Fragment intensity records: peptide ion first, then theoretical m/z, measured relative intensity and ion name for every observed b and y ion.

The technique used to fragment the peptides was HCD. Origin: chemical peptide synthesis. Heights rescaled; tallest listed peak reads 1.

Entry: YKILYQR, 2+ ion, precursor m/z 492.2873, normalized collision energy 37
175.119 / 0.15 = y1
292.166 / 0.16 = b2
303.178 / 0.04 = y2
405.250 / 0.10 = b3
410.756 / 0.06 = y6++
466.241 / 0.20 = y3
518.334 / 0.01 = b4
579.325 / 0.63 = y4
692.409 / 1.00 = y5
809.456 / 0.01 = b6
820.504 / 0.08 = y6

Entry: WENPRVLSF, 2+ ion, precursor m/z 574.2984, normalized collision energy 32
166.086 / 0.29 = y1
253.118 / 0.23 = y2
316.129 / 0.22 = b2
366.202 / 0.01 = y3
391.701 / 0.01 = b6++
430.172 / 0.04 = b3
448.243 / 0.01 = b7++
491.759 / 0.01 = b8++
621.372 / 0.04 = y5
683.326 / 0.04 = b5
718.425 / 0.68 = y6
782.394 / 0.06 = b6
832.468 / 1.00 = y7
895.478 / 0.16 = b7
961.510 / 0.58 = y8
982.510 / 0.08 = b8

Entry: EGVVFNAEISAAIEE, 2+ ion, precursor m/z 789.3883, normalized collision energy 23
148.060 / 0.35 = y1
277.103 / 1.00 = y2
286.140 / 0.11 = b3
385.208 / 0.12 = b4
390.187 / 0.28 = y3
461.224 / 0.15 = y4
532.261 / 0.06 = y5
619.293 / 0.23 = y6
646.320 / 0.05 = b6
732.377 / 0.09 = y7
846.399 / 0.10 = b8
861.420 / 0.16 = y8
959.483 / 0.24 = b9
1188.589 / 0.75 = b12
1301.674 / 0.37 = b13

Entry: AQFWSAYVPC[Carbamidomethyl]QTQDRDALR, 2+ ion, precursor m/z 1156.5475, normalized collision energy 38
175.119 / 0.65 = y1
200.103 / 1.00 = b2
288.203 / 0.06 = y2
347.171 / 0.51 = b3
359.240 / 0.85 = y3
474.267 / 0.26 = y4
533.251 / 0.06 = b4
620.283 / 0.13 = b5
630.368 / 0.37 = y5
680.325 / 0.29 = y11++
691.320 / 0.15 = b6
729.860 / 0.05 = y12++
811.391 / 0.05 = y13++
846.910 / 0.06 = y14++
854.383 / 0.06 = b7
953.452 / 0.04 = b8
983.465 / 0.15 = y16++
1057.000 / 0.06 = y17++

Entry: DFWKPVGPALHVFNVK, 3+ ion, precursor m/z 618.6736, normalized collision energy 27
147.113 / 0.10 = y1
246.181 / 0.02 = y2
263.103 / 0.08 = b2
360.224 / 0.02 = y3
372.214 / 0.17 = y6++
428.756 / 0.05 = y7++
449.182 / 0.08 = b3
499.758 / 0.02 = b9++
507.293 / 0.09 = y4
512.801 / 0.04 = y9++
541.311 / 0.15 = y10++
606.361 / 0.15 = y5
624.830 / 0.11 = b11++
639.372 / 1.00 = y12++
674.364 / 0.05 = b12++
703.419 / 0.23 = y13++
743.420 / 0.19 = y6
796.459 / 0.09 = y14++
804.920 / 0.06 = b14++
830.420 / 0.06 = b7
854.454 / 0.05 = b15++
856.504 / 0.04 = y7
927.541 / 0.03 = y8
998.509 / 0.05 = b9
1081.615 / 0.05 = y10
1111.594 / 0.08 = b10
1277.736 / 0.03 = y12

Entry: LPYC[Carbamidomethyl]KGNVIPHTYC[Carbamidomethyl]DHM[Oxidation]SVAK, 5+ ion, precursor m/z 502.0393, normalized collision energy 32
147.113 / 0.38 = y1
211.144 / 0.13 = b2
218.150 / 0.25 = y2
317.218 / 0.05 = y3
344.676 / 0.08 = y6++
402.189 / 0.04 = y7++
404.250 / 0.16 = y4
417.202 / 0.10 = b7++
455.529 / 0.07 = y11+++
466.737 / 0.24 = b8++
482.205 / 0.20 = y8++
487.880 / 0.34 = y12+++
515.262 / 0.05 = b13+++
534.238 / 0.06 = b4
551.286 / 0.15 = y5
563.736 / 0.14 = y9++
614.260 / 0.28 = y10++
615.619 / 0.05 = y16+++
652.635 / 0.07 = b16+++
682.790 / 0.26 = y11++
688.345 / 0.09 = y6
711.661 / 0.11 = y18+++
731.316 / 1.00 = y12++
922.925 / 0.06 = y16++
932.466 / 0.21 = b8
963.402 / 0.10 = y8
1126.466 / 0.04 = y9
1227.513 / 0.16 = y10

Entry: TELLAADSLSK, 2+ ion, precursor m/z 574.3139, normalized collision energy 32
147.113 / 0.08 = y1
231.098 / 1.00 = b2
234.145 / 0.04 = y2
344.182 / 0.41 = b3
347.229 / 0.02 = y3
434.261 / 0.11 = y4
457.266 / 0.03 = b4
459.269 / 0.01 = y9++
549.288 / 0.05 = y5
620.325 / 0.20 = y6
691.362 / 0.59 = y7
804.446 / 0.41 = y8
917.530 / 0.37 = y9
1046.573 / 0.02 = y10

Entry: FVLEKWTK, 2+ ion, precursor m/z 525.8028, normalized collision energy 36
147.113 / 0.16 = y1
247.144 / 0.56 = b2
248.160 / 0.18 = y2
360.228 / 0.03 = b3
402.734 / 0.14 = y6++
434.240 / 0.64 = y3
452.269 / 0.08 = y7++
562.335 / 0.44 = y4
691.377 / 0.43 = y5
804.461 / 1.00 = y6
903.530 / 0.15 = y7